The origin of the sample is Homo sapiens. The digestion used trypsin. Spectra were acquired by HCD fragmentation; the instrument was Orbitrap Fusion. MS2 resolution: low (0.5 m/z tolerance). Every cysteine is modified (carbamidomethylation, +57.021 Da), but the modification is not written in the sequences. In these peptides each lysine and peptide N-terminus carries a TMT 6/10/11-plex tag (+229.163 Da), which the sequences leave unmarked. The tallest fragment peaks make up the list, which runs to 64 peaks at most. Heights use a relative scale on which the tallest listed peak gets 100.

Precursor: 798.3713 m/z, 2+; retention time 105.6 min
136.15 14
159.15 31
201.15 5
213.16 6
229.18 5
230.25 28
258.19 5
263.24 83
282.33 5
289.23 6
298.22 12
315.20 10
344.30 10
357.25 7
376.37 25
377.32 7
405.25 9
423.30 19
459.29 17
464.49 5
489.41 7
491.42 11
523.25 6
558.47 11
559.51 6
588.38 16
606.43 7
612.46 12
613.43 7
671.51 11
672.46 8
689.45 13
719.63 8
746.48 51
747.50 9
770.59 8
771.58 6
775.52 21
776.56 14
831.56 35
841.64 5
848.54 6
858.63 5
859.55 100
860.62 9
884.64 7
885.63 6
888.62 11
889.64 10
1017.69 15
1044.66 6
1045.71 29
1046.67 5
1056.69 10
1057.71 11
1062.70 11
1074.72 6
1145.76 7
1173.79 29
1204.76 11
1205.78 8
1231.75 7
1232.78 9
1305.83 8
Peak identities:
* 263.24 = y2 +PF
* 423.30 = y3 +C
* 344.30 = b1 +N
* 459.29 = b2 +D
* 588.38 = b3 +E
* 689.45 = b4 +T
* 746.48 = b5 +G
* 859.55 = b6 +L
* 1045.71 = b7 +W
* 1173.79 = b8 +Q
* 405.25 = y3-H2O
* 671.51 = b4-H2O
* 841.64 = b6-H2O
* 831.56 = a6
* 1145.76 = a8
* 159.15 = Imm-W
* 747.50 = b5 M+1
* 860.62 = b6 M+1
* 1046.67 = b7 M+1
Peptide candidates:
#1 NDETGLWQCPF - 99%
Modifications: only the fixed ones | Elemental formula: C68[13C]4H103N16[15N]O22S | Backbone bonds with an ion: 9 of 10 | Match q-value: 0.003 | Taxon: Homo sapiens | Measured neutral mass: 1594.728 Da | Termini: one end was not made by the enzyme | Stretches of unproven order: P10-F11